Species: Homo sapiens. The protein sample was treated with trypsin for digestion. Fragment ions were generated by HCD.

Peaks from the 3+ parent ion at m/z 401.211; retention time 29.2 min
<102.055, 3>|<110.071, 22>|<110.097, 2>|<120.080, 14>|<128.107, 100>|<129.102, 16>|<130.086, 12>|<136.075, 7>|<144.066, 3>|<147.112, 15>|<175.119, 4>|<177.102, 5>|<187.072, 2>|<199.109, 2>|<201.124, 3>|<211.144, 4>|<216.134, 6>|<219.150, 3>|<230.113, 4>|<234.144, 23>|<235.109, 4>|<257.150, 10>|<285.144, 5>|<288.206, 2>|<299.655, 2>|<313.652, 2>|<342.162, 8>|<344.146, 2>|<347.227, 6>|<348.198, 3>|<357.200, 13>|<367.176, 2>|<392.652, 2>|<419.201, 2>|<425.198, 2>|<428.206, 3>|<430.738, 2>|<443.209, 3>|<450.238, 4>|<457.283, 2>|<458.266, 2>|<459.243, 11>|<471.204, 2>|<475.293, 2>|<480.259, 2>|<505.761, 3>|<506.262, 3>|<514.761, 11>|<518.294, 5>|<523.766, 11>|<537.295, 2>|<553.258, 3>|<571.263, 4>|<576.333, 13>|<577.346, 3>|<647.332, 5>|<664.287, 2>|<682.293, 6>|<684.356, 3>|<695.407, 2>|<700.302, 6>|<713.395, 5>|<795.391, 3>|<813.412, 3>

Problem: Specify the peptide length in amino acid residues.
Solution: The peptide is 10 residues long.

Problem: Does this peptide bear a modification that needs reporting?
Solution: Yep: acetylation on the N-terminus.

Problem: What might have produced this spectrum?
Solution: {"(ac)-LEGFHTQISK": "99%"}

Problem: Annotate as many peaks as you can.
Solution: 147.112: y1 +K; 234.144: y2 +S; 347.227: y3 +I; 475.293: y4 +Q; 576.333: y5 +T; 713.395: y6 +H; 357.200: y6(2+); 430.738: y7(2+) +F; 459.243: y8(2+) +G; 523.766: y9(2+) +E; 285.144: b2 +(ac)-LE; 342.162: b3 +G; 313.652: b5(2+) +FH; 428.206: b7(2+) +TQ; 129.102: y1-H2O; 130.086: y1-NH3; 216.134: y2-H2O; 457.283: y4-H2O; 458.266: y4-NH3; 348.198: y6-H2O(2+); 450.238: y8-H2O(2+); 514.761: y9-H2O(2+); 419.201: b7-H2O(2+); 128.107: a1; 257.150: a2; 187.072: internal-EG; 201.124: internal-IS; 230.113: internal-TQ; 102.055: imm(E); 110.071: imm(H); 120.080: imm(F)

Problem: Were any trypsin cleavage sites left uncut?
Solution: Zero.

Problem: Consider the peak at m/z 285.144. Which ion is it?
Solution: m/z 285.144 corresponds to b2, i.e. the first 2 residues (LE), charge 1+.